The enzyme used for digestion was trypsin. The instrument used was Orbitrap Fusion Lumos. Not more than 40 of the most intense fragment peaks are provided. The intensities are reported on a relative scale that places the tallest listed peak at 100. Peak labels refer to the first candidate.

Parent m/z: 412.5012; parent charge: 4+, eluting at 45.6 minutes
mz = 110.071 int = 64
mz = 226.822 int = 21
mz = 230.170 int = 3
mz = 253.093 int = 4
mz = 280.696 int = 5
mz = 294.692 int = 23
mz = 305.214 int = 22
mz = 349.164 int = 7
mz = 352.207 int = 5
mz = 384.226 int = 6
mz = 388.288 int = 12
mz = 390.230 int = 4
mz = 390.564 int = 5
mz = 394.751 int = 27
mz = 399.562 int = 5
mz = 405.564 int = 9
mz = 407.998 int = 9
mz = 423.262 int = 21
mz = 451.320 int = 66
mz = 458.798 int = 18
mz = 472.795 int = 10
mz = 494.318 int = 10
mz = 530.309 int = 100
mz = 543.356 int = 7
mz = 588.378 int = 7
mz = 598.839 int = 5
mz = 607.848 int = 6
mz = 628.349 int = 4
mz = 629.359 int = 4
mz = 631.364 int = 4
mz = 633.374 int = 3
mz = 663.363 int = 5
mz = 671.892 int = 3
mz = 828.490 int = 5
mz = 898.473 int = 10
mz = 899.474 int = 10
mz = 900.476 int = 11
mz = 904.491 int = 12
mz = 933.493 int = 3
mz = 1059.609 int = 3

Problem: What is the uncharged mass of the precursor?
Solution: 1645.976 Da, obtained as 4 × (m/z − 1.00728).

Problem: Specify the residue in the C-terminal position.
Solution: Lysine, K.

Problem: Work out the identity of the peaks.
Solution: imm. H 110.071, internal DH 253.093, b2^2+ 280.696, y2^2+ 294.692, intact tag 305.214, y3^2+ 352.207, b4^2+ 394.751, b8^3+ 399.562, parent-H2O^4+ 407.998, b5^2+ 423.262, y1 451.320, b6^2+ 472.795, b7^2+ 530.309, b2-NH3 543.356, y2 588.378, b8^2+ 598.839, b5-NH3 828.490, b7 1059.609

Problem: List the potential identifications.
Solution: [TMTpro]-VRIDGVDHK[TMTpro]
Match probability: 99%

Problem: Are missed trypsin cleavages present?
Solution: The enzyme failed to cut after R2, giving a count of 1.

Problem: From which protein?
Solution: Probable acyl-CoA carboxylase alpha chain protein (Bd3577, Q6MHG8), residues 5 to 13.

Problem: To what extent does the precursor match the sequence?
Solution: The mass error is -0.2 ppm, as the calculated m/z is 412.5013.

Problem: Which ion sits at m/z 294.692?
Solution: The annotation at m/z 294.692 is y2^2+, which stands for the last 2 residues (HK), charge 2+.